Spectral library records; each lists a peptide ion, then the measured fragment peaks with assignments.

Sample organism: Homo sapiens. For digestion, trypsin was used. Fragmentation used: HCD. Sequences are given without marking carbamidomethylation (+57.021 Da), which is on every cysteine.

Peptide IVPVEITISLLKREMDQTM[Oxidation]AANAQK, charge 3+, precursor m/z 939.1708
129.102	5	y1-H2O
169.133	34	?
185.164	40	a2
197.128	25	?
213.159	15	b2
258.143	4	y2-NH3
326.170	42	int(PVE)
346.208	5	y3
411.259	5	?
439.254	17	int(PVEI)
460.250	6	y4
522.291	10	?
540.303	7	int(PVEIT)
602.324	5	y6
635.375	6	?
803.084	4	?
803.415	7	?
813.448	8	?
847.121	30	?
862.452	5	?
862.782	10	?
868.454	100	y23^3
875.930	5	y15^2
901.476	5	y24^3
914.466	5	y9-CH4SO
943.992	6	y17-CH4SO^2
975.988	16	y17^2
978.464	12	y9
1032.531	11	y18^2
1051.057	10	y19-CH4SO^2
1083.054	23	y19^2
1107.598	6	b19^2
1139.598	14	y20^2
1172.118	11	y21-CH4SO^2
1195.608	4	y21-NH3^2
1204.121	25	y21^2
1253.658	7	y22^2
1270.188	17	y23-CH4SO^2
1302.186	36	y23^2
1625.886	5	?
Confidence in the match: high, 95%

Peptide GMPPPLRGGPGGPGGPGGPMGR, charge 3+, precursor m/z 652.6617
110.072	5	?
113.071	19	?
126.055	13	?
127.087	2	int(GP-CO)
155.081	3	int(GP)
161.074	11	a2
167.118	4	int(PP-CO)
175.119	3	y1
189.069	6	b2
195.113	6	int(PP)
223.155	4	?
228.134	3	?
232.140	3	y2
251.150	7	?
288.202	2	?
336.168	7	y7^2
353.182	3	?
441.716	7	y10^2
460.235	2	y4
500.772	3	?
525.272	4	?
549.299	3	?
557.623	49	y19^3
574.276	3	y6
589.974	100	y20^3
594.285	2	?
644.323	4	?
671.328	9	y7
728.351	3	y8
785.373	3	y9
787.404	43	y18^2
789.430	2	?
827.419	3	y19-NH3^2
835.931	53	y19^2
865.405	6	y10-NH3
882.423	2	y10
884.458	31	y20^2
886.479	3	?
1055.569	5	?
1076.524	4	?
Confidence in the match: very high, 99%

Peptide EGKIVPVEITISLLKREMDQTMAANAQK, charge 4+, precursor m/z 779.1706
129.102	74	y1-H2O
147.112	12	y1
169.133	21	int(VP-CO)
186.123	11	int(GK)
197.128	21	int(VP)
297.155	18	b3-H2O
315.166	14	b3
326.170	32	int(PVE)
392.229	11	?
410.239	34	b4-H2O
428.249	31	b4
439.254	13	int(PVEI)
481.312	21	?
509.307	44	b5-H2O
522.292	12	?
524.805	18	b10-H2O^2
527.318	41	b5
531.288	15	y5
602.324	25	y6
733.363	17	y7
770.664	13	?
774.673	53	p-H2O^4
774.920	93	p-NH3^4
775.167	81	p-NH3^4 M+1
811.390	20	y14^2
834.468	22	b8-H2O
852.480	35	b8
857.452	13	?
863.123	100	y23^3
867.933	29	y15^2
896.145	33	y24^3
924.476	22	y16^2
962.470	24	y9
967.991	67	y17^2
1024.536	32	y18^2
1048.602	13	b10-H2O
1075.058	44	y19^2
1131.603	14	y20^2
1196.122	22	y21^2
1294.187	12	y23^2
Confidence in the match: very high, 99%

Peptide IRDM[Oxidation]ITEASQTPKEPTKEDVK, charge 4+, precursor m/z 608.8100
101.071	16	Imm-Q
110.072	16	?
129.102	100	y1-H2O
130.087	24	y1-NH3
147.112	36	y1
149.045	20	?
216.098	20	int(SQ)
221.084	25	?
222.084	15	?
225.043	36	?
226.043	20	?
226.155	26	int(PK)
239.095	31	?
246.181	58	y2
266.631	16	b4^2
277.178	34	?
299.062	25	?
309.176	21	?
341.698	18	?
355.069	26	?
355.197	22	int(PKE)
364.693	16	b6-H2O^2
373.696	20	b6^2
385.218	30	b3
532.256	65	b4
571.263	8	?
585.820	16	y10^2
586.325	23	y10^2 M+1
617.344	27	a5
636.340	13	y11^2
645.342	30	b5
743.889	14	y13^2
746.384	15	b6
779.409	22	y14^2
816.446	42	y7
835.418	9	y15-NH3^2
843.926	18	y15^2
875.433	25	b7
925.453	18	?
1170.634	25	y10
Confidence in the match: high, 90%

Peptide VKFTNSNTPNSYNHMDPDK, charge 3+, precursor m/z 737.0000
120.081	24	Imm-F
129.102	100	y1-H2O
130.086	26	y1-NH3
136.076	7	Imm-Y
147.113	35	y1
170.414	5	?
228.171	9	b2
262.139	9	y2
294.182	14	?
294.952	33	?
304.166	7	?
330.774	4	?
341.182	6	y3-H2O
359.193	94	y3
474.219	8	y4
480.164	6	?
582.260	7	?
585.721	7	?
605.258	8	y5
610.782	6	?
615.583	6	?
680.239	7	?
739.132	6	?
742.322	9	y6
800.767	8	?
838.094	7	?
857.358	8	?
942.346	10	?
959.357	25	?
1004.489	8	?
1066.286	10	?
1106.458	9	y9
1300.556	10	?
1317.561	32	y11
1424.406	8	?
1435.047	11	?
1461.967	7	?
1758.283	8	?
1833.624	8	?
2170.658	8	?
Confidence in the match: very high, 99%